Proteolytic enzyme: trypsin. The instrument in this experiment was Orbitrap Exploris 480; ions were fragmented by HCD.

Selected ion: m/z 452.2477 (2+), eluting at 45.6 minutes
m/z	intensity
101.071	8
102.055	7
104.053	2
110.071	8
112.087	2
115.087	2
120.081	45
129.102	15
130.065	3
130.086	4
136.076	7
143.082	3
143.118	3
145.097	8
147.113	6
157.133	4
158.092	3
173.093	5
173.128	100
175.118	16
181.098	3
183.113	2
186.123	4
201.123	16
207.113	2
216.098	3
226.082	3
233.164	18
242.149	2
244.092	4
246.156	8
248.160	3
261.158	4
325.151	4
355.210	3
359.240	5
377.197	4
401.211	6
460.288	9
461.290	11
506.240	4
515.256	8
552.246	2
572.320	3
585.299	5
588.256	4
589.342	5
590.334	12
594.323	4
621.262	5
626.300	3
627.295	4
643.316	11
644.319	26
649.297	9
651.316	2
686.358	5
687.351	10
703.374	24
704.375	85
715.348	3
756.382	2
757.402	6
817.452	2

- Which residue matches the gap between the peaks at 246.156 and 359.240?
  Spacing 113.084 -> leucine or isoleucine (L/I), residue mass 113.084.

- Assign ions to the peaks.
  102.055 = imm(E) | 112.087 = imm(R-NH3) | 158.092 = y1-NH3 | 173.128 = a2 | 175.118 = y1 | 183.113 = b2-H2O | 201.123 = b2 | 246.156 = y2 | 359.240 = y3 | 460.288 = y4 | 703.374 = y6

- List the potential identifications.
  1) SINETLAR (high)

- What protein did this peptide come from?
  Multifunctional fusion protein (secD, Q1MLH9, Rhizobium johnstonii), residues 757 to 764 (not unique: other genes encoding it, 2).

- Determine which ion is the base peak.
  That's a2 at m/z 173.128, in other words the first 2 residues (SI), charge 1+, minus CO.

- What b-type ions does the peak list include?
  b2.